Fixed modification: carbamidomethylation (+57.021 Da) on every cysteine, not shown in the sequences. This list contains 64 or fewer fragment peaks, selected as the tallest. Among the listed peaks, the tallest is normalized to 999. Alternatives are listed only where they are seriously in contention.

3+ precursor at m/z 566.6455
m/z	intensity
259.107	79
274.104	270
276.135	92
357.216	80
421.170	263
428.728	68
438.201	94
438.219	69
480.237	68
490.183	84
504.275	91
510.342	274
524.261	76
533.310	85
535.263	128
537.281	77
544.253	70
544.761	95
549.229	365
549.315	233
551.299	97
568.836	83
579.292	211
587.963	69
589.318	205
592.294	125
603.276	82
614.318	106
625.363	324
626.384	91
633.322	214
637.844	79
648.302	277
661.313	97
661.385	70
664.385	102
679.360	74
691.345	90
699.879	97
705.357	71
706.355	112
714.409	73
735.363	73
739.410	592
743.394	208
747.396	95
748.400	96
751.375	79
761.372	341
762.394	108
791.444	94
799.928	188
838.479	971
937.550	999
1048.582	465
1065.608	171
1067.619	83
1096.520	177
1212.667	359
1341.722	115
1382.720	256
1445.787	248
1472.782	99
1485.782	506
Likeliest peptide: VLSGEFQVVNDHLLK
Posterior probability: 99%
Precursor mass error: -0.1 ppm
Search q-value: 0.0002
Measured neutral mass: 1696.915 Da
Peak identities:
274.104	int(SGE)
276.135	int(FQ)
357.216	b4
421.170	int(SGEF)
510.342	y4
533.310	y9++
625.363	y5
633.322	b6
699.879	y12++
739.410	y6
743.394	y13++
761.372	b7
799.928	y14++
838.479	y7
937.550	y8
1048.582	y9-NH3
1065.608	y9
1212.667	y10
1341.722	y11
1485.782	y13

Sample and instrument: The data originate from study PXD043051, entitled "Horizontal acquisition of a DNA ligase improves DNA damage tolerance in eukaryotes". The sample originates from Adineta vaga. Protein cleavage by trypsin. Spectra were acquired on timsTOF Pro.